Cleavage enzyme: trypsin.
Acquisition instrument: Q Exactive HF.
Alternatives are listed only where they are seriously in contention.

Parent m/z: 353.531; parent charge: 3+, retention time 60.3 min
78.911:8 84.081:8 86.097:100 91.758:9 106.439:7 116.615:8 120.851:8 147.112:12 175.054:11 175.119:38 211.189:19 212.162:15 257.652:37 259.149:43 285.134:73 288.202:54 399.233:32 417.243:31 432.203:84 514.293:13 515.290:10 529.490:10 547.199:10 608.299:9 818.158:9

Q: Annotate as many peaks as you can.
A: [(175.119, "y1"), (288.202, "y2"), (417.243, "y3"), (514.293, "y4"), (257.652, "y4^2+"), (285.134, "b2"), (432.203, "b3"), (399.233, "y3-H2O"), (86.097, "immonium L/I")]

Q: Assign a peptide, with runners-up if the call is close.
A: {"FHFLPELR": "very strong, 99%"}